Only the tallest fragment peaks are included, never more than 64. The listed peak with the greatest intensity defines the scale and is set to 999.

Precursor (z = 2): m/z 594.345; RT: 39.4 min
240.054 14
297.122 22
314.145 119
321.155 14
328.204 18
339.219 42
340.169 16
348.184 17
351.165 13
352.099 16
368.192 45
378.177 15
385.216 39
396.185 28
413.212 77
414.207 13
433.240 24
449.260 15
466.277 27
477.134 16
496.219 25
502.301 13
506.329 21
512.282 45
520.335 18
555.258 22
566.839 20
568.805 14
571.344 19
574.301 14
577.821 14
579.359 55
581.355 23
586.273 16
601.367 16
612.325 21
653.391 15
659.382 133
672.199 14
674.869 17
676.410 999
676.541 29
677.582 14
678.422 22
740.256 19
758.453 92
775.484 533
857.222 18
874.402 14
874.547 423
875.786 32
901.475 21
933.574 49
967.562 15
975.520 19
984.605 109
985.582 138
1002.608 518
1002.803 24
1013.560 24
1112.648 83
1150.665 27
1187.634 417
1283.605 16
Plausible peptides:
* GQQVVPLKYR, 99%
Modified residues: none
Elemental formula: C54H90N16O14
Backbone bonds with an ion: 6 of 9
Source protein: Periplakin (PPL, O60437)
Precursor neutral mass: 1186.675 Da
Ions assigned:
240.054 14 ?
297.122 22 b3-NH3
314.145 119 b3
321.155 14 y2-NH3
328.204 18 ?
339.219 42 ?
340.169 16 ?
348.184 17 ?
351.165 13 ?
352.099 16 ?
368.192 45 ?
378.177 15 ?
385.216 39 a4
396.185 28 b4-NH3
413.212 77 b4
414.207 13 ?
433.240 24 ?
449.260 15 ?
466.277 27 y3
477.134 16 ?
496.219 25 ?
502.301 13 internal PLKY
506.329 21 ?
512.282 45 b5
520.335 18 ?
555.258 22 ?
566.839 20 ?
568.805 14 ?
571.344 19 ?
574.301 14 ?
577.821 14 ?
579.359 55 y4
581.355 23 ?
586.273 16 ?
601.367 16 ?
612.325 21 ?
653.391 15 ?
659.382 133 y5-NH3
672.199 14 ?
674.869 17 ?
676.410 999 y5
676.541 29 ?
677.582 14 ?
678.422 22 ?
740.256 19 ?
758.453 92 y6-NH3
775.484 533 y6
857.222 18 ?
874.402 14 ?
874.547 423 y7
875.786 32 ?
901.475 21 ?
933.574 49 ?
967.562 15 ?
975.520 19 ?
984.605 109 ?
985.582 138 y8-NH3
1002.608 518 y8
1002.803 24 ?
1013.560 24 ?
1112.648 83 ?
1150.665 27 ?
1187.634 417 ?
1283.605 16 ?

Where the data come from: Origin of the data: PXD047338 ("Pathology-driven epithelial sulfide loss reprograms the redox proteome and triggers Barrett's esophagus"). Species: Homo sapiens. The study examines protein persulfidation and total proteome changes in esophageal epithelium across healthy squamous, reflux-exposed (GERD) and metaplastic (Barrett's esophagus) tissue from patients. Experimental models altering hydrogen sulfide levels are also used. Recorded for this sample: material: esophageal biopsy. Proteins were proteolysed with trypsin. Run on timsTOF Pro 2.